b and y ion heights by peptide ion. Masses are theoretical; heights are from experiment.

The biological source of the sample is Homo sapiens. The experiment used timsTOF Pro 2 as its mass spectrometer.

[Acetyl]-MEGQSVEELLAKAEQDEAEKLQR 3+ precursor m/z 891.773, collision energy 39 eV
  (174.058,250) b1
  (272.682,78) y4++
  (303.101,343) b2
  (303.178,94) y2
  (360.122,203) b3
  (372.722,843) y6++
  (416.262,398) y3
  (437.243,429) y7++
  (488.181,164) b4
  (494.757,180) y8++
  (544.357,460) y4
  (575.213,304) b5
  (658.826,609) y11++
  (673.399,320) y5
  (722.873,445) y12++
  (744.436,398) y6
  (758.392,343) y13++
  (803.324,203) b7
  (814.934,484) y14++
  (871.476,94) y15++
  (873.479,86) y7
  (932.367,211) b8
  (935.997,578) y16++
  (988.506,109) y8
  (1000.518,601) y17++
  (1045.451,94) b9
  (1050.053,336) y18++
  (1093.569,999) y19++
  (1116.564,328) y9
  (1129.528,367) b20++
  (1157.598,304) y20++
  (1186.070,86) b21++
  (1186.109,640) y21++
  (1245.607,94) y10
  (1250.630,679) y22++
  (1316.644,78) y11
  (1444.739,172) y12

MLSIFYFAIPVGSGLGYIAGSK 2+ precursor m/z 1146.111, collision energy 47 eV
  (332.164,130) b3
  (362.203,480) y4
  (475.287,675) y5
  (695.372,623) y7
  (902.448,545) b7
  (973.485,519) b8
  (1009.531,350) y11
  (1086.569,260) b9
  (1205.652,999) y13
  (1318.737,130) y14
  (1389.774,285) y15
  (1699.905,350) y17

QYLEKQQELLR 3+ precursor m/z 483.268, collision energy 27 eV
  (288.203,999) y2
  (401.287,279) y3
  (522.296,107) y8++
  (530.330,709) y4
  (578.838,430) y9++
  (658.388,719) y5
  (662.351,322) b5
  (786.447,548) y6
  (1043.584,107) y8

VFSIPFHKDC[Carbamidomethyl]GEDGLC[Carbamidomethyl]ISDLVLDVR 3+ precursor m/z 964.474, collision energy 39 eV
  (274.187,565) y2
  (334.176,652) b3
  (389.214,109) y3
  (447.260,369) b4
  (502.298,380) y4
  (595.316,640) y10++
  (601.367,717) y5
  (709.332,315) b12++
  (714.451,271) y6
  (795.356,358) b14++
  (802.403,402) y14++
  (829.478,391) y7
  (851.898,119) b15++
  (916.510,586) y8
  (931.914,640) b16++
  (988.456,293) b17++
  (1029.594,109) y9
  (1031.972,109) b18++
  (1032.490,402) y18++
  (1089.485,109) b19++
  (1101.020,228) y19++
  (1174.554,250) y20++
  (1189.625,521) y10
  (1195.561,282) b21++
  (1223.080,999) y21++
  (1252.103,217) b22++
  (1302.709,250) y11
  (1309.617,586) b23++
  (1323.139,217) y23++
  (1359.730,239) y12
  (1417.657,228) b12

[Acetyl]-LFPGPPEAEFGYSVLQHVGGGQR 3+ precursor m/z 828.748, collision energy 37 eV
  (400.223,217) b3
  (417.220,396) y4
  (917.448,424) y17++
  (956.467,565) b17++
  (1006.002,377) b18++
  (1034.512,104) b19++
  (1091.534,519) b21++
  (1091.537,999) y21++
  (1165.072,94) y22++

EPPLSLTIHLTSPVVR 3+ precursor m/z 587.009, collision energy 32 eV
  (454.769,349) y8++
  (470.309,349) y4
  (511.311,999) y9++
  (557.341,602) y5
  (658.388,174) y6
  (661.893,349) y12++
  (771.472,761) y7
  (815.488,619) y15++
  (908.531,476) y8
  (1122.663,333) y10
  (1322.779,206) y12

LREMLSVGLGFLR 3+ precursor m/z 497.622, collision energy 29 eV
  (399.235,661) b3
  (435.271,722) y3
  (492.293,707) y4
  (605.377,353) y5
  (643.360,154) b5
  (662.398,999) y6
  (730.392,154) b6
  (761.467,522) y7
  (829.460,154) b7
  (886.482,338) b8

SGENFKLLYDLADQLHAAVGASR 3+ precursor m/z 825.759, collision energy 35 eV
  (384.709,825) y8++
  (388.146,128) b4
  (390.210,743) y4
  (441.251,337) y9++
  (489.278,488) y5
  (505.281,616) y10++
  (535.215,116) b5
  (560.315,558) y6
  (562.794,500) y11++
  (584.288,732) b10++
  (598.313,441) y12++
  (631.352,674) y7
  (654.855,627) y13++
  (663.310,302) b6
  (712.368,581) y14++
  (768.411,372) y8
  (776.394,349) b7
  (793.900,569) y15++
  (797.891,116) b14++
  (850.442,337) y16++
  (854.433,407) b15++
  (881.495,128) y9
  (889.478,999) b8
  (906.984,128) y17++
  (922.963,500) b16++
  (958.481,256) b17++
  (971.031,128) y18++
  (1009.554,534) y10
  (1124.581,372) y11
  (1151.079,128) b22++
  (1167.568,430) b10